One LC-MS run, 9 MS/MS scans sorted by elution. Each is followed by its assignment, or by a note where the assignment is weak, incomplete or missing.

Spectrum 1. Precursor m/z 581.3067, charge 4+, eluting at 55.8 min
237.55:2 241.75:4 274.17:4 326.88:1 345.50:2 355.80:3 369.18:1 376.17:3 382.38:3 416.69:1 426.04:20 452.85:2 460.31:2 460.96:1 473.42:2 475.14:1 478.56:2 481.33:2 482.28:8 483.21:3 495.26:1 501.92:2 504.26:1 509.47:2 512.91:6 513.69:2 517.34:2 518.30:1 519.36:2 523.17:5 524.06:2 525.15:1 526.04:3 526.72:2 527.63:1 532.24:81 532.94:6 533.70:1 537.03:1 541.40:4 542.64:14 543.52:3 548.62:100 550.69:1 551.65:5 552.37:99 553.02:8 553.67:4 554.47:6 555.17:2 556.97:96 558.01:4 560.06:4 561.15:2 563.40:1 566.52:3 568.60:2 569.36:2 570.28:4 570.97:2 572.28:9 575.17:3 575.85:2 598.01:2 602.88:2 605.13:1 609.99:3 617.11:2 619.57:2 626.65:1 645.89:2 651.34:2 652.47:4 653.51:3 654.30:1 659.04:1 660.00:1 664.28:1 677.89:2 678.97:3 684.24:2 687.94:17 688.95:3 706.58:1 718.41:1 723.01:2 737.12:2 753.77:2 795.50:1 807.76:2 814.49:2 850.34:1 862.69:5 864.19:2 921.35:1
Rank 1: [TMT6plex]-PIRPGHYPASS[Phospho]PTAVHAVR (highly likely, 95%)
Ion assignments:
ion	m/z
y2	274.17
y8++	426.04
y4	482.28
y4 iso1	483.21
b14-H3PO4+++	548.62
parent-H3PO4++++	556.97
b9++	609.99
y6	652.47
b11-H3PO4++	687.94

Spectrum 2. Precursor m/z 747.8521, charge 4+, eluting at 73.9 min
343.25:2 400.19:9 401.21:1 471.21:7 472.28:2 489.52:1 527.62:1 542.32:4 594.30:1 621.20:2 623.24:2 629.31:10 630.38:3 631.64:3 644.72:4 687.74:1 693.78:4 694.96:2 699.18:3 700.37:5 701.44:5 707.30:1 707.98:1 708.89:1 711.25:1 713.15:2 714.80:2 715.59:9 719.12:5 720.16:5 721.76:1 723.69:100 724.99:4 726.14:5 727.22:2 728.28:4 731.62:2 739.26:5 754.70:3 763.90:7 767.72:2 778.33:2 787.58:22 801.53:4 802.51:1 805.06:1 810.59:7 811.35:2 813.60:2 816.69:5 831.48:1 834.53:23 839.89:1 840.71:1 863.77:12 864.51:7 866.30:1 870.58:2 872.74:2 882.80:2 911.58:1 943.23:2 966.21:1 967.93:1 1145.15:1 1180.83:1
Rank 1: [TMT6plex]-QS[Phospho]SDSELMAQQHHAASTGLASAAGPAR (less likely, 35%) / [TMT6plex]-QSS[Phospho]DSELMAQQHHAASTGLASAAGPAR (less likely, 30%) / [TMT6plex]-QSSDS[Phospho]ELMAQQHHAASTGLASAAGPAR (less likely, 30%)
These differ only in where the modification sits.
Ion assignments (top candidate):
ion	m/z
y4	400.19
y4 iso1	401.21
y5	471.21
y5 iso1	472.28
y6	542.32
y7 or b4-H3PO4	629.31
y8	700.37
parent-H3PO4++++	723.69
b20+++ or y24-NH3+++	787.58
b23+++	863.77

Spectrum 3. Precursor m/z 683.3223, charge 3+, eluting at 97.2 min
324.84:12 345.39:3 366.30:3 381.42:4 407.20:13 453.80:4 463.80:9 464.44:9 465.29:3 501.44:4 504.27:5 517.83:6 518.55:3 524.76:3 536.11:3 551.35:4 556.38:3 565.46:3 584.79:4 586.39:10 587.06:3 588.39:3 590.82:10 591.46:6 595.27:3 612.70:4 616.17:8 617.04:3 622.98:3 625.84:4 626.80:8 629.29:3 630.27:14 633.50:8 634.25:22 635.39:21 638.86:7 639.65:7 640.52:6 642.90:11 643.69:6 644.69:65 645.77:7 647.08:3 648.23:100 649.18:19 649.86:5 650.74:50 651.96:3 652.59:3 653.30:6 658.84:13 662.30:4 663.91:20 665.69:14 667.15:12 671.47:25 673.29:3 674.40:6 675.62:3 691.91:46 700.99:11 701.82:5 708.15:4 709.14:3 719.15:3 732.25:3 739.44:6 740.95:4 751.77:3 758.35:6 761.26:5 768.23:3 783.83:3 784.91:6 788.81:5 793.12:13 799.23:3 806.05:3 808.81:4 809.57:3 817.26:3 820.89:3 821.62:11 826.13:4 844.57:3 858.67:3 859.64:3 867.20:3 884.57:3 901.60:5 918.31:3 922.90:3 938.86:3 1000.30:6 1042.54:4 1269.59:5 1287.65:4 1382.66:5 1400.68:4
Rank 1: [TMT6plex]-TLS[Phospho]QSSESGTLPSGPPGH (more likely than not, 65%) / [TMT6plex]-TLSQS[Phospho]SESGTLPSGPPGH (less likely, 15%) / [TMT6plex]-T[Phospho]LSQSSESGTLPSGPPGH (less likely, 10%)
These differ only in where the modification sits.
Ion assignments (top candidate):
ion	m/z
y7++	324.84
y4	407.20
y5	464.44
y5 iso1	465.29
y6	551.35
y7-H2O	630.27
b10++	644.69
y7	648.23
y7 iso1	649.18
parent-H3PO4+++	650.74
b11-H2O++	691.91
b11++	700.99
b4	739.44
y8	761.26
b13++	793.12
b14++	821.62
b7	1042.54
b10	1287.65
b11	1400.68

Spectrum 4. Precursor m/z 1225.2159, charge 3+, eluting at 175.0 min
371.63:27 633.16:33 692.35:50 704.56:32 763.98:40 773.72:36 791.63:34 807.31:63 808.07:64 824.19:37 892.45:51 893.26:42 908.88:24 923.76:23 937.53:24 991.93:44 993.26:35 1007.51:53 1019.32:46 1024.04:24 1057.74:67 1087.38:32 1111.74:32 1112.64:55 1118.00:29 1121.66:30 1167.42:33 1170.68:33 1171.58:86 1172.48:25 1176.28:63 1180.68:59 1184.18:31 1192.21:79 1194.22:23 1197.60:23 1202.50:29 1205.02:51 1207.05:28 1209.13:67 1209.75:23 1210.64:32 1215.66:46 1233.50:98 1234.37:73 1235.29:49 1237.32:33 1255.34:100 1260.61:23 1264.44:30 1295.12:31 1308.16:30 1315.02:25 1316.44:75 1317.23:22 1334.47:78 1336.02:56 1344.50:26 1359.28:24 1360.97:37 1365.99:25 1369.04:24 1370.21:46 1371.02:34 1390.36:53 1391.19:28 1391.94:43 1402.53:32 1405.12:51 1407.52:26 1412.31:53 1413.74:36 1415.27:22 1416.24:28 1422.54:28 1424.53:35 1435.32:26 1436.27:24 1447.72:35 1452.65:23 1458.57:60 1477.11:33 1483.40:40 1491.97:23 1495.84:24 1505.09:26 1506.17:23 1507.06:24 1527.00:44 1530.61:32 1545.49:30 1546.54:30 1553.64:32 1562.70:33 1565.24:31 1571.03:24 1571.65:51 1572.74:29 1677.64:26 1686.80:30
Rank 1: unassigned

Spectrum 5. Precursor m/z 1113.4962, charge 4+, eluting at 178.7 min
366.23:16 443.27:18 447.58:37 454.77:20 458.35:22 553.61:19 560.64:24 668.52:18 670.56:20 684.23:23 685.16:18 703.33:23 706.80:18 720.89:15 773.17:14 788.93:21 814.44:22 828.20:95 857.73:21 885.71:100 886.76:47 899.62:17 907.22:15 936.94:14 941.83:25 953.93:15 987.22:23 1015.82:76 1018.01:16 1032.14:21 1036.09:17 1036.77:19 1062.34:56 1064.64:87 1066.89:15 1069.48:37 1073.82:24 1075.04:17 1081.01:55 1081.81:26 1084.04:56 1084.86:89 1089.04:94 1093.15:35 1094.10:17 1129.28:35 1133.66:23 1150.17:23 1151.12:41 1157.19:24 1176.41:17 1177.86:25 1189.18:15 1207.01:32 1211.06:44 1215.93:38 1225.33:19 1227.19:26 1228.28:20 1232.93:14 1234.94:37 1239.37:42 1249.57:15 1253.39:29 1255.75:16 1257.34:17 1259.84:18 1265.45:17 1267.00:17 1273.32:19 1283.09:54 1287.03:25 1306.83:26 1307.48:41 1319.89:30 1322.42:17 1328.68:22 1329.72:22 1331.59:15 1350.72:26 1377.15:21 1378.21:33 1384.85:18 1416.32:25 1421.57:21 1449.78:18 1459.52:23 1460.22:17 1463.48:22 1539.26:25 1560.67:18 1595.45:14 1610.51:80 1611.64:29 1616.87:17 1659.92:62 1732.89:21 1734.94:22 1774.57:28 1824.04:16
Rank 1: [TMT6plex]-IDEPNTPYHNMIGDDEDAYSDS[Phospho]EGNEVM[Oxidation]TPDILAK[TMT6plex] isolated at M+1 (less likely, 25%) / [TMT6plex]-IDEPNTPYHNMIGDDEDAYS[Phospho]DSEGNEVM[Oxidation]TPDILAK[TMT6plex] isolated at M+1 (less likely, 25%) / [TMT6plex]-IDEPNT[Phospho]PYHNMIGDDEDAYSDSEGNEVM[Oxidation]TPDILAK[TMT6plex] isolated at M+1 (less likely, 20%) / [TMT6plex]-IDEPNTPY[Phospho]HNMIGDDEDAYSDSEGNEVM[Oxidation]TPDILAK[TMT6plex] isolated at M+1 (less likely, 5%)
These differ only in where the modification sits.
Ion assignments (top candidate):
ion	m/z
y6++	443.27
y2	447.58
b2	458.35
y3	560.64
b4	684.23
b12++	828.20
y6	885.71
y6 iso1	886.76
b6	899.62
b16++	1036.09
y18-H3PO4++	1084.04
parent-H3PO4++++	1089.04
b18++	1129.28
y8	1133.66
y9	1232.93
b23++	1459.52
b26-H3PO4++	1560.67
b27-H3PO4++	1610.51
b28++	1732.89

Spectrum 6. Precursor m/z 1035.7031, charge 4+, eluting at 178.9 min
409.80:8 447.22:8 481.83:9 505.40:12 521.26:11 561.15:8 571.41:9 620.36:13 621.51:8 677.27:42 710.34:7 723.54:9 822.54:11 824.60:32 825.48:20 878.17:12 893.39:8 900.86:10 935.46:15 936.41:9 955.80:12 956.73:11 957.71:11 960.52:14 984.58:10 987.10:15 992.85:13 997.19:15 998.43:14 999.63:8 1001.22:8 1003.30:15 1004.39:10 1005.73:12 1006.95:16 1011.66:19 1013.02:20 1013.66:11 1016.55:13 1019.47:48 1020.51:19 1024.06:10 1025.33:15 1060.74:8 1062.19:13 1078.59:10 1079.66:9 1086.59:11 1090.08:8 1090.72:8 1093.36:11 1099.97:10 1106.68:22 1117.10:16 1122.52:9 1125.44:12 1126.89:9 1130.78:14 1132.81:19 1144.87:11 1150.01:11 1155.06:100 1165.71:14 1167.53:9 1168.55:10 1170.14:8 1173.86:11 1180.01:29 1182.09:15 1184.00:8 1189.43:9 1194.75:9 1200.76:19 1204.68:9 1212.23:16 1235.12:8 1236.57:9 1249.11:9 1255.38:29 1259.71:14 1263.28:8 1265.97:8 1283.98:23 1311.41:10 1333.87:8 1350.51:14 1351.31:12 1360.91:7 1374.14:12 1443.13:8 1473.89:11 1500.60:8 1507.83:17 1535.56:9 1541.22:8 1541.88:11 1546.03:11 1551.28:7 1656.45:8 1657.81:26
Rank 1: no reliable match

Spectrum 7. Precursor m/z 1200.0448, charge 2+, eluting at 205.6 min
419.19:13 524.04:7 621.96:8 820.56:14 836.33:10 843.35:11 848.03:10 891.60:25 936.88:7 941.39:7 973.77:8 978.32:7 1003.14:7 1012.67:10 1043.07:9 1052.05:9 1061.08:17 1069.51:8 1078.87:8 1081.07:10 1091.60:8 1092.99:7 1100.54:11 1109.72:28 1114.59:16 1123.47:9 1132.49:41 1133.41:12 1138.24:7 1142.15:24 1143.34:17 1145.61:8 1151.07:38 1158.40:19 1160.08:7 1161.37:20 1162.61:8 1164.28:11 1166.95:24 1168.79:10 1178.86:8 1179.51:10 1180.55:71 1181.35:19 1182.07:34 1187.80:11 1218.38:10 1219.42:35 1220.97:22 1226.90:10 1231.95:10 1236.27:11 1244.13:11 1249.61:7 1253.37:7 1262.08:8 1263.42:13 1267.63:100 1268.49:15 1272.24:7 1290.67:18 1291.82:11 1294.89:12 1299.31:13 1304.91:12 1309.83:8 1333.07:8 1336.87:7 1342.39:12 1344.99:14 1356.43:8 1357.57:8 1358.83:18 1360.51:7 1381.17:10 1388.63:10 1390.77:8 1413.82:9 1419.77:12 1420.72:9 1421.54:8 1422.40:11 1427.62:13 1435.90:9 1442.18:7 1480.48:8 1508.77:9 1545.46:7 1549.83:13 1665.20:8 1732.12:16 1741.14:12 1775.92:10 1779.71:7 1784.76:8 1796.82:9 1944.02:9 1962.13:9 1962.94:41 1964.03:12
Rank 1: [TMT6plex]-LADFGSASMASPANSFVGTPY[Phospho] (about even, 50%) / [TMT6plex]-LADFGSASMASPANSFVGT[Phospho]PY (less likely, 20%) / [TMT6plex]-LADFGSASMASPANS[Phospho]FVGTPY (less likely, 15%)
These differ only in where the modification sits.
Ion assignments (top candidate):
ion	m/z
b6	820.56
b7	891.60
b9-H2O	1091.60
b9	1109.72
y10-H2O	1114.59
y10	1132.49
y10 iso1	1133.41
b10	1180.55
y11	1219.42
b11-H2O	1249.61
b11	1267.63
b11 iso1	1268.49
y12	1290.67
y12 iso1	1291.82
a12	1336.87
b13	1435.90
y14	1508.77
b14	1549.83

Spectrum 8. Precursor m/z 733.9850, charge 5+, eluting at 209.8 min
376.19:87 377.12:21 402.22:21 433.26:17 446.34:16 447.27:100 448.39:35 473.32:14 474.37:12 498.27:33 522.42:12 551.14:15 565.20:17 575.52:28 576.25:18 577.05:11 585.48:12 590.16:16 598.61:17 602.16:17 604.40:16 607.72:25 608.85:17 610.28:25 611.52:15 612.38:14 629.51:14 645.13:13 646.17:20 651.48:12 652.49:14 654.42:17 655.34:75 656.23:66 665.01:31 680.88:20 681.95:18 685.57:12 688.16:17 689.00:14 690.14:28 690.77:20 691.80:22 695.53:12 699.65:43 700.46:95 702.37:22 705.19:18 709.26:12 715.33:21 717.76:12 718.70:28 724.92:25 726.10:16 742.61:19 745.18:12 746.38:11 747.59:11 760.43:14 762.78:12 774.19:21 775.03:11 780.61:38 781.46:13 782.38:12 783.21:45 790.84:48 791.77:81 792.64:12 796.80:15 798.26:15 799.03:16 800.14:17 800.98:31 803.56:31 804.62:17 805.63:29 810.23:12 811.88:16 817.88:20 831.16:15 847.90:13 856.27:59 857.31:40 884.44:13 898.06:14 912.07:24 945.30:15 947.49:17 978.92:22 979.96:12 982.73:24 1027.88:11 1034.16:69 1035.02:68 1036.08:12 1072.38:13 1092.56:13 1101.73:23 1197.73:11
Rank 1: [TMT6plex]-VAPLATTEDSLASIPFIDEPTS[Phospho]PSIDLQAK[TMT6plex] isolated at M+1 (more likely than not, 65%) / [TMT6plex]-VAPLATTEDSLASIPFIDEPTSPS[Phospho]IDLQAK[TMT6plex] isolated at M+1 (less likely, 10%) / [TMT6plex]-VAPLATTEDSLASIPFIDEPT[Phospho]SPSIDLQAK[TMT6plex] isolated at M+1 (less likely, 5%)
These differ only in where the modification sits.
Ion assignments (top candidate):
ion	m/z
y1	376.19
y1 iso1	377.12
y2	447.27
y2 iso1	448.39
y3	575.52
b4	610.28
y5	803.56
y5 iso1	804.62
y16++	1034.16

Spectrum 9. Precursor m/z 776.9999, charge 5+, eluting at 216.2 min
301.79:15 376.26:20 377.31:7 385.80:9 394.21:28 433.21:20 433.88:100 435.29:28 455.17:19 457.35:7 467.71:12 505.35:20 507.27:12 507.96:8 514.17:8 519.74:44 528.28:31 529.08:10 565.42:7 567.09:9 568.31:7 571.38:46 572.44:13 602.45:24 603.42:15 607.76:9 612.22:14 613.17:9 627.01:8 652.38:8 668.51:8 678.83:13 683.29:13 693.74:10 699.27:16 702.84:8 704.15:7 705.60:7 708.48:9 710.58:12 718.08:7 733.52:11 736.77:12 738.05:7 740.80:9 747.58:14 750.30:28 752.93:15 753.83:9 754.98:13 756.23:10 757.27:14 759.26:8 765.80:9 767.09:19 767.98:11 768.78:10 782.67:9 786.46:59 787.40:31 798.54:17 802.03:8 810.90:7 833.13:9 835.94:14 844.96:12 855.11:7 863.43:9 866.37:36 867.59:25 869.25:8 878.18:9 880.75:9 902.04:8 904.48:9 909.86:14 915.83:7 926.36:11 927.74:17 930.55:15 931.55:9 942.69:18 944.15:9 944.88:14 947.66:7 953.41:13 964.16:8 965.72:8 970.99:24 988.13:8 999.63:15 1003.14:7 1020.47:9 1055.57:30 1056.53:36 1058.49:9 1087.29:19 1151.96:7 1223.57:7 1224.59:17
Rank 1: [TMT6plex]-ILDPNSGEPAPVLSS[Phospho]PTPTDLSTFLSFPSPEK[TMT6plex] isolated at M+2 (about even, 45%) / [TMT6plex]-ILDPNSGEPAPVLSSPTPTDLSTFLSFPS[Phospho]PEK[TMT6plex] isolated at M+2 (less likely, 15%) / [TMT6plex]-ILDPNSGEPAPVLS[Phospho]SPTPTDLSTFLSFPSPEK[TMT6plex] isolated at M+2 (less likely, 10%) / [TMT6plex]-ILDPNSGEPAPVLSSPT[Phospho]PTDLSTFLSFPSPEK[TMT6plex] isolated at M+2 (less likely, 5%)
These differ only in where the modification sits.
Ion assignments (top candidate):
ion	m/z
y1	376.26
y1 iso1	377.31
y2	505.35
b8++	528.28
b3	571.38
b3 iso1	572.44
y3	602.45
b4	668.51
parent-H3PO4^5	757.27
y5	786.46
y5 iso1	787.40
b16++	942.69
b17-H3PO4++	944.15
y7	1020.47
b8	1055.57
b10	1223.57

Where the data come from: This one is from Mus musculus. The study asks how striatal RasGRP1 contributes to L-DOPA-induced dyskinesia in a 6-hydroxydopamine lesioned mouse model of Parkinson disease. Striatum from wild type and RasGRP1 knockout mice treated with L-DOPA was analysed by TMT-labelled phosphoproteomics, with both genotypes multiplexed in each plex. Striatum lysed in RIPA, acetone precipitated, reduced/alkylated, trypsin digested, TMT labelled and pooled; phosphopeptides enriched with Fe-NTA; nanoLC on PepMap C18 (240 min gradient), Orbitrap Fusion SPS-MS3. Recorded for this sample: material: striatum; treatment: L-DOPA; extract: phosphopeptide enrichment (Fe-NTA). Proteolysis: trypsin. Instrument: Orbitrap Fusion (fragmentation by CID). Fragment tolerance: 0.5 m/z.